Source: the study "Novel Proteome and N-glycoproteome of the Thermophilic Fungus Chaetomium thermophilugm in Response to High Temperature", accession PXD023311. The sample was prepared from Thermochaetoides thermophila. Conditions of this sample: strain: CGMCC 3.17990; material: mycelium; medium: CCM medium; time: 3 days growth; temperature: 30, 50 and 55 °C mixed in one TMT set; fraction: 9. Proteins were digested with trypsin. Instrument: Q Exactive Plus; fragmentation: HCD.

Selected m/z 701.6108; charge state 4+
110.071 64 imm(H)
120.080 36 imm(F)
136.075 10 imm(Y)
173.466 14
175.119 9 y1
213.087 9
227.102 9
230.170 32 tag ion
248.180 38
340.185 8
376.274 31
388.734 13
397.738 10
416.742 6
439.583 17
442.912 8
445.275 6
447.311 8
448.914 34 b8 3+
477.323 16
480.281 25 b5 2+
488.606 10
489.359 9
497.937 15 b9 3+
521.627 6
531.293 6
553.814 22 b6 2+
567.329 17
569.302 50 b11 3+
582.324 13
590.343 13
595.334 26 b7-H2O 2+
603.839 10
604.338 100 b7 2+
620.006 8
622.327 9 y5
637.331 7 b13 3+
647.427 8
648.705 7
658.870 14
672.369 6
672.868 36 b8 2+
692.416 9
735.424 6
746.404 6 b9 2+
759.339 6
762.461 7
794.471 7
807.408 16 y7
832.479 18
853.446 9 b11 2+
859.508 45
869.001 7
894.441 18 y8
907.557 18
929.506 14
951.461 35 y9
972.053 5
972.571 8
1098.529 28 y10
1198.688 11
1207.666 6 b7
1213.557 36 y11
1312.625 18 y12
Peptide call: [+229.1629]-AK[+229.1629]GEDFTHFVDFGSGQNYLGR
P(correct): 99%
Modifications: a TMT 6/10/11-plex tag on the N-terminus and a TMT 6/10/11-plex tag on K2; Molecular formula: C121[13C]8H189N31[15N]2O37; Calculated monoisotopic mass: 2802.4131 Da; Precursor error: +0.3 ppm; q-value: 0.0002; Protein: Methyltransferase domain-containing protein (CTHT_0029250, G0S837); Protein positions: 165-185; Protein's organism: Chaetomium thermophilum; Observed mass: 2802.414 Da; Stretches of unproven order: A1-D5, G15-Q16, N17-G20